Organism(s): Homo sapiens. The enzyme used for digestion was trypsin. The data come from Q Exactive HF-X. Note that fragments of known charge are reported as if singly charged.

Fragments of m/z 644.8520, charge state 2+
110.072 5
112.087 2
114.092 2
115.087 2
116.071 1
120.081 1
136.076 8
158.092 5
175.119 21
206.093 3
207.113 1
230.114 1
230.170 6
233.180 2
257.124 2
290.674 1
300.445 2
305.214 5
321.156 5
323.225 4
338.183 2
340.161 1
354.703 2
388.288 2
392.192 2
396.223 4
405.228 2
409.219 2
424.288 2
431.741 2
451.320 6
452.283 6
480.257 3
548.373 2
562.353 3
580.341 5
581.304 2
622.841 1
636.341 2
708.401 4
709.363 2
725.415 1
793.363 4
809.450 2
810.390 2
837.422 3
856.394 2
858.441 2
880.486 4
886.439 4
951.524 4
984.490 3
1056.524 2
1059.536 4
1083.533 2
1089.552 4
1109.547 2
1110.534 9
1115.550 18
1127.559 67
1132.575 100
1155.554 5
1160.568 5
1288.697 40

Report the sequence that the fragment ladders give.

Since the precursor at m/z 644.8520 has charge 2+, its neutral mass is 1287.689 Da.

y ions: C-terminus first, starting mass water plus a proton (19.018):
y1 175.119: +156.101 = R
y2 338.183: +163.064 = Y
y3 409.219: +71.036 = A
y4 480.257: +71.038 = A
y5 581.304: +101.047 = T
y6 709.363: +128.059 = Q
y7 837.422: +128.059 = Q
Delta (MH+ - last y): 451.27 = F with the terminal +304.21

The b series is read from the N-terminus and starts from a proton (1.007):
b1 452.283: +451.276 = F with the terminal +304.21
b2 580.341: +128.058 = Q
b3 708.401: +128.060 = Q
b4 809.450: +101.049 = T
b5 880.486: +71.036 = A
b6 951.524: +71.038 = A
Last b ion to MH+ minus water: 319.16 = possibly R + Y (order not shown)

Peptide match [TMTpro]-FQQTAAYR; calc. mass 1287.690 Da.

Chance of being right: 99%
Peak labels: imm. R-NH3 112.09, imm. F 120.08, imm. Y 136.08, y1-NH3 158.09, y1 175.12, whole tag 305.21, y2-NH3 321.16, y2 338.18, y3-NH3 392.19, y3 409.22, a1 424.29, b1 452.28, y4 480.26, b2 580.34, y5 581.30, p-NH3++ 636.34, b3 708.40, y6 709.36, b4 809.45, y7 837.42, b5 880.49, b6 951.52, p 1288.70